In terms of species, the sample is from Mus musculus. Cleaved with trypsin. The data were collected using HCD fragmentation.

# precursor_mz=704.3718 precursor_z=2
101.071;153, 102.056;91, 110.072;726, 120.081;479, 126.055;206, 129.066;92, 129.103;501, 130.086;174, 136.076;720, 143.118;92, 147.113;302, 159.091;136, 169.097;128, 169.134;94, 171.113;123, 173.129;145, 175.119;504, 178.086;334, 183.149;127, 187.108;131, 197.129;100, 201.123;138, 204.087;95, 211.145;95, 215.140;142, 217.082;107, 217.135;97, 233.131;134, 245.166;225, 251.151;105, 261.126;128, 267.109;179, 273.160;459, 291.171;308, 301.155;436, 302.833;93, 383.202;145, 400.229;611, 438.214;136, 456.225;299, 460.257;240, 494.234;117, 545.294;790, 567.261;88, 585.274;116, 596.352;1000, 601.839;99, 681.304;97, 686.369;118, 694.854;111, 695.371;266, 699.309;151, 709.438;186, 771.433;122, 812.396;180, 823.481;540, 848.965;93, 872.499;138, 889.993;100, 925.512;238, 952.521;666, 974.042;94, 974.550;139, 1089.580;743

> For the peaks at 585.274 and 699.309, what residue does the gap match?
Subtraction gives 114.035, which matches the residue mass of asparagine (N) (114.043).

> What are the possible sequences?
[+42.0106]-YLHENLPVPQR
How sure: high

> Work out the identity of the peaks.
101.071 → imm. Q
102.056 → imm. E
110.072 → imm. H
136.076 → imm. Y
169.134 → int. PV-CO
175.119 → y1
178.086 → a1
183.149 → int. LP-CO
197.129 → int. PV
211.145 → int. LP
251.151 → int. LH
267.109 → int. HE
291.171 → a2
301.155 → b2-H2O
383.202 → y3-NH3
400.229 → y3
438.214 → b3-H2O
456.225 → b3
494.234 → int. LHEN
545.294 → y9²⁺
567.261 → b4-H2O
585.274 → b4
596.352 → y5
601.839 → y10²⁺
681.304 → b5-H2O
695.371 → prec-H2O²⁺
699.309 → b5
709.438 → y6
812.396 → b6
823.481 → y7
952.521 → y8
1089.580 → y9